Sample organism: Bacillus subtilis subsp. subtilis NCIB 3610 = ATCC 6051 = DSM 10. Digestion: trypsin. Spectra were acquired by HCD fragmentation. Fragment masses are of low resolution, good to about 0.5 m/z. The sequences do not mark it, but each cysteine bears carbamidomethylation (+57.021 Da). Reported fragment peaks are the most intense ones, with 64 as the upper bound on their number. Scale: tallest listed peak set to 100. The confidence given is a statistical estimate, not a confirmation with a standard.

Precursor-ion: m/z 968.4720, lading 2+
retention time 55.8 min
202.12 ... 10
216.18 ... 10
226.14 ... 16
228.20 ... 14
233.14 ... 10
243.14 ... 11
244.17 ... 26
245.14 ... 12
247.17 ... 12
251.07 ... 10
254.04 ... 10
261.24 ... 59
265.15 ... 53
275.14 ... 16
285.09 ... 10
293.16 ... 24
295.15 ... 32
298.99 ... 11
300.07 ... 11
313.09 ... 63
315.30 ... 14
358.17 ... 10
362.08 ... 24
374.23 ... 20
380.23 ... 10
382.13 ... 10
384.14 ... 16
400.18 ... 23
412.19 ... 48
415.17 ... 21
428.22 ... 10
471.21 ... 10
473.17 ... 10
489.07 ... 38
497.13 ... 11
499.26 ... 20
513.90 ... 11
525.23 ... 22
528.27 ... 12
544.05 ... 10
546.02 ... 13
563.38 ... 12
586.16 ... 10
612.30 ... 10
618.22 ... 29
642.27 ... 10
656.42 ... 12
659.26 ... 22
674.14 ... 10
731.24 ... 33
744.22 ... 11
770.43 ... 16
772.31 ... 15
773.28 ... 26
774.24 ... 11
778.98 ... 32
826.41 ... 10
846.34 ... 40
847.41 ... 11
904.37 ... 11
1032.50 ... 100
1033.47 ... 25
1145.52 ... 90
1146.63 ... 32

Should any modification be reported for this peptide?
Modifications to report: none.

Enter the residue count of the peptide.
16 residues.

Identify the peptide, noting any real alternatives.
1. EYSPSQVIWDIEDINK, 99%

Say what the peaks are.
y2-H2O = 243.14; y2-NH3 = 244.17; y2 = 261.24; a2 = 265.15; b2-H2O = 275.14; b2 = 293.16; b3-H2O = 362.08; y3 = 374.23; b3 = 380.23; y4-H2O = 471.21; y4 = 489.07; b5-H2O = 546.02; y5 = 618.22; b6-H2O = 674.14; y6 = 731.24; b7-H2O = 773.28; y13^2+ = 778.98; y7 = 846.34; y7 isotope = 847.41; b8 = 904.37; y8 = 1032.50; y8 isotope = 1033.47; y9 = 1145.52; y9 isotope = 1146.63

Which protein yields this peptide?
Immunity protein 70 of polymorphic toxin system (zpaN, S5DTL3), residues 73 to 88.

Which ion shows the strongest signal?
mz=1032.50; ion=y8; description=the last 8 residues (WDIEDINK), charge 1+

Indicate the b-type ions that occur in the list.
b2, b3 and b8.

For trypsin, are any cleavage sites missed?
No missed cleavages.